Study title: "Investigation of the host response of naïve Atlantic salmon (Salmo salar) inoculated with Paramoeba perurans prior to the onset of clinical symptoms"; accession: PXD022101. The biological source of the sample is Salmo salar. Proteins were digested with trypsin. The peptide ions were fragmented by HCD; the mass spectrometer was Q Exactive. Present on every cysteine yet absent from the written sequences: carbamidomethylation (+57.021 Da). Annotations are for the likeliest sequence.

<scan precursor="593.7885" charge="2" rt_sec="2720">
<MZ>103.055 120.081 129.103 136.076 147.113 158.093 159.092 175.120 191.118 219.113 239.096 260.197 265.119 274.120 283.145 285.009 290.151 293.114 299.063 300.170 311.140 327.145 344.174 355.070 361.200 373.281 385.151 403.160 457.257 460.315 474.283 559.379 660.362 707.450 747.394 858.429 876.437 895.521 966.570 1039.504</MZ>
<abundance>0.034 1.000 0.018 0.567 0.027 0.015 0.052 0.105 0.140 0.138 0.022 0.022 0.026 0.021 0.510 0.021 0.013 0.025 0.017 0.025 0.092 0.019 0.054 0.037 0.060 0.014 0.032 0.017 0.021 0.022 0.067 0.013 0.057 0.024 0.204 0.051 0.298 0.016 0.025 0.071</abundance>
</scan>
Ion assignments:
| m/z | ion |
|---|---|
| 175.120 | y1 +R |
| 361.200 | y2 +W |
| 474.283 | y3 +L |
| 660.362 | y4 +W |
| 747.394 | y5 +S |
| 876.437 | y6 +E |
| 1039.504 | y7 +Y |
| 311.140 | b2 +FY |
| 158.093 | y1-NH3 |
| 344.174 | y2-NH3 |
| 457.257 | y3-NH3 |
| 858.429 | y6-H2O |
| 283.145 | a2 |
| 265.119 | int(YE-CO) |
| 274.120 | int(SW) |
| 293.114 | int(YE) |
| 300.170 | int(WL) |
| 385.151 | int(ESW-H2O) |
| 403.160 | int(ESW) |
| 120.081 | F immonium |
| 136.076 | Y immonium |
| 159.092 | W immonium |
Candidate peptides:
* FYESWLWR, probability 99%
PTMs: none
Bonds covered: 7 of 7
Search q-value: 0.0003
Protein: Venom factor isoform X1 (LOC106592053, A0ABM3DZ83)
Position in protein: 868-875
Taxon: Salmo salar
Observed mass: 1185.562 Da
Apparently also in the isolation window: FAASTFVSILK, charge 2, m/z 592.34; its peaks: y1 147.113, b2 219.113, y2 260.197, b3 290.151, y3 373.281, y4 460.315, y5 559.379